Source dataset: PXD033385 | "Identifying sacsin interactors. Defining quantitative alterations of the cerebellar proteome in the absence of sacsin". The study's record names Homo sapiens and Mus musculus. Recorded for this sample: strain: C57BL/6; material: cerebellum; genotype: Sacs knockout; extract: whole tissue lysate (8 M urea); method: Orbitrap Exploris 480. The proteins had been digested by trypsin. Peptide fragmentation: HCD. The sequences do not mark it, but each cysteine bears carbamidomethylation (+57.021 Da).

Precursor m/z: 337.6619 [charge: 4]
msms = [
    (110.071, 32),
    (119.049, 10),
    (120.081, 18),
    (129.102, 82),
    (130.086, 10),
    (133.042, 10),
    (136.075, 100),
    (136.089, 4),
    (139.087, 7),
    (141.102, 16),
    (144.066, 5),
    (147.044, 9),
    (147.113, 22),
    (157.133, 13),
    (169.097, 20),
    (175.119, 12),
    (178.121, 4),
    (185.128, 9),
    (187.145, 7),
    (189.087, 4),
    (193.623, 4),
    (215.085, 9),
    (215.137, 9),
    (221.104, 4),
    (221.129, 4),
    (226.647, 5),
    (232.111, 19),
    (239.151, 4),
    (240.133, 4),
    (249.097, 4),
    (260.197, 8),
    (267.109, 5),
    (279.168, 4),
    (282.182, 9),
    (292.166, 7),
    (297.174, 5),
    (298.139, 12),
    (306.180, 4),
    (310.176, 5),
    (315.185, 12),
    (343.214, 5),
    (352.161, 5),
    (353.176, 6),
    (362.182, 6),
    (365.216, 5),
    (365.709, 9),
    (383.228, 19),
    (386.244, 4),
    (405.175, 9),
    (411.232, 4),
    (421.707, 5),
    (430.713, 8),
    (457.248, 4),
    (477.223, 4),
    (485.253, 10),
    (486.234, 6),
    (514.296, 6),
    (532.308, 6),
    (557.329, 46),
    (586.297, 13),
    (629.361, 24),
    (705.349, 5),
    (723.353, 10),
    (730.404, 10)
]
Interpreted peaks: y1 +R at 175.119, y3 +FY at 485.253, y4 +T at 586.297, y5 +H at 723.353, y5^2 at 362.182, y6^2 +H at 430.713, y5-H2O at 705.349, y5-H2O^2 at 353.176, y6-H2O^2 at 421.707, y7-H2O^2 at 486.234, a2 at 232.111, imm H at 110.071, imm F at 120.081, imm C(cam) at 133.042, imm Y at 136.075
Ranked matches:
1) VCVEHHTFYR (prob. 99%)
Molecular formula: C60H86N18O16S
Calculated mass: 1346.6190 Da
Error: -0.4 ppm
Intensity explained: 34%
Bond coverage: 5 of 9
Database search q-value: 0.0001
Measured neutral mass: 1346.618 Da
Order taken from the database: V1-E4, F8-Y9